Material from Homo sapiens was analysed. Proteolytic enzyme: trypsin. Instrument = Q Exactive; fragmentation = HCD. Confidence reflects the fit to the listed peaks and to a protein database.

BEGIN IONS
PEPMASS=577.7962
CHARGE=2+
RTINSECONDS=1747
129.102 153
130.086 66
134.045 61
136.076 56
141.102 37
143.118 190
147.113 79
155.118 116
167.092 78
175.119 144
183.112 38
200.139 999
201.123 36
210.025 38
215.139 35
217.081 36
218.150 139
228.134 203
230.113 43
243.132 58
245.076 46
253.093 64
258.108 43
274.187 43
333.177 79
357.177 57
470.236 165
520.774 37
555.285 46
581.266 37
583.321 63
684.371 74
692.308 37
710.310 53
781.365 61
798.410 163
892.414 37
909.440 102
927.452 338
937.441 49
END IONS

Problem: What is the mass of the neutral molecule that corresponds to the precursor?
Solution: 1153.578 Da, from (m/z − 1.00728) × 2.

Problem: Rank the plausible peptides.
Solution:
#1 (cam)-GLENTLHDAK (85%)

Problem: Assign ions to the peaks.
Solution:
y1: 147.113
y2: 218.150
y3: 333.177
y4: 470.236
y5: 583.321
y6: 684.371
y7: 798.410
y8: 927.452
y9++: 520.774
b2: 228.134
b3: 357.177
b8: 937.441
y1-H2O: 129.102
y1-NH3: 130.086
y2-NH3: 201.123
y8-H2O: 909.440
a2: 200.139
internal TL: 215.139
internal LE: 243.132
internal HD: 253.093